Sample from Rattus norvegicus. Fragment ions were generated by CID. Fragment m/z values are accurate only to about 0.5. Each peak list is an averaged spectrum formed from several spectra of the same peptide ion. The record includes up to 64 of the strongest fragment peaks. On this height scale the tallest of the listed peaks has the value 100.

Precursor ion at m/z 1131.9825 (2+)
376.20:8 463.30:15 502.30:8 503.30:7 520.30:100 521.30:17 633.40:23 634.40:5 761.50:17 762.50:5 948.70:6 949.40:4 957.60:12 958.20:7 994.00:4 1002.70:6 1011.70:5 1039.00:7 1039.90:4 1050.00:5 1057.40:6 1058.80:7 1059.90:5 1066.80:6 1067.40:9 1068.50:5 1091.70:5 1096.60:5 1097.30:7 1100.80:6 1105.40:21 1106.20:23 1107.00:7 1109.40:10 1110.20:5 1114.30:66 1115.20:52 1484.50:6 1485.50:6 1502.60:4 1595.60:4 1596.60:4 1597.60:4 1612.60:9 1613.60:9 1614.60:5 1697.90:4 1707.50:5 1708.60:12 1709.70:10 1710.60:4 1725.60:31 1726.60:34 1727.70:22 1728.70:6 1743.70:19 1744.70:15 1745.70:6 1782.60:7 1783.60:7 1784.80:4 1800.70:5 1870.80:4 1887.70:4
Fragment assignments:
| m/z | ion |
|---|---|
| 520.30 | y(5) |
| 633.40 | y(6) |
| 1743.70 | b(15) |
| 521.30 | y(5) iso1 |
| 761.50 | y(7) |
| 1744.70 | b(15) iso1 |
| 463.30 | y(4) |
| 957.60 | y(17)-H2O 2+ |
| 1612.60 | b(14)-H2O |
| 1613.60 | b(14)-H2O iso1 |
| 376.20 | y(3) |
| 502.30 | y(5)-H2O |
| 1039.00 | y(18)-H2O 2+ |
| 634.40 | y(6) iso1 |
| 762.50 | y(7) iso1 |
| 1800.70 | b(16) |
| 1502.60 | b(13) |
| 1870.80 | b(17)-NH3 |
| 1887.70 | b(17) |
Peptide candidates: {"E(pyro)GYCFSEVLQNM(ox)CQIGSSNR": "90%"}
Modifications: cyclisation to pyroglutamate on E1 and oxidation on M12
Formula: C93H143N27O33S3
Calculated monoisotopic mass: 2261.9504 Da
Backbone bonds with an ion: 5 of 19
Residues the ladder does not order: E1-C13, S18-R20